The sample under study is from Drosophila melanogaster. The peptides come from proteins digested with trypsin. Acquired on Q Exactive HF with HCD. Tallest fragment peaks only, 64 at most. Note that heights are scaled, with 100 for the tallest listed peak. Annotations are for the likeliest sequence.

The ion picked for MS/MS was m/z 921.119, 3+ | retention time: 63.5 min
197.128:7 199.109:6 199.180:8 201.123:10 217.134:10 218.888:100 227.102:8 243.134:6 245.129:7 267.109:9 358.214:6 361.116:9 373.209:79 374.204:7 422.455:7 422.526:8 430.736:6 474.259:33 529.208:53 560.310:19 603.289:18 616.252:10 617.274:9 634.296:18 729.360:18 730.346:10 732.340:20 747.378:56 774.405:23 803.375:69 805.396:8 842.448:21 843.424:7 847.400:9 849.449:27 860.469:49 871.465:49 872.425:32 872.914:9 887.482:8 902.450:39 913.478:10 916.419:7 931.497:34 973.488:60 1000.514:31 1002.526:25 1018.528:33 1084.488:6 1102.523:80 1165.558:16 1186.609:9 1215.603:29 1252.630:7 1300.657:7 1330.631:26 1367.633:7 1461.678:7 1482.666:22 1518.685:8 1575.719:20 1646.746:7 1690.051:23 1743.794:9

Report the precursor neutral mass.
By the relation M = (m/z − 1.00728) × 3, M is 2760.335 Da.

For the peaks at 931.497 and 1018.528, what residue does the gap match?
A residue mass of 87.032, that of serine (S), matches the observed gap of 87.031.

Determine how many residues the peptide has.
Residues: 27.

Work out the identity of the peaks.
197.128 (internal PV), 199.109 (internal TP), 227.102 (internal PE), 243.134 (internal IE), 267.109 (b2), 361.116 (internal GGMD), 373.209 (y3), 430.736 (b8^2+), 474.259 (y4), 529.208 (internal PAGGMD), 603.289 (y5), 617.274 (b6-NH3), 634.296 (b6), 729.360 (b7-H2O), 730.346 (b7-NH3), 732.340 (y6), 747.378 (b7), 803.375 (y7), 842.448 (b8-H2O), 843.424 (b8-NH3), 860.469 (b8), 872.425 (y17^2+), 902.450 (y8), 913.478 (b9-H2O), 931.497 (b9), 973.488 (y9), 1000.514 (b10-H2O), 1018.528 (b10), 1102.523 (y10), 1186.609 (b12), 1215.603 (y11), 1300.657 (b14), 1330.631 (y12), 1461.678 (y13), 1518.685 (y14), 1575.719 (y15), 1646.746 (y16), 1743.794 (y17)

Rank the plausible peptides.
EHNGPVLIASPAGGMDIEAVAEETPEK (prob. 99%)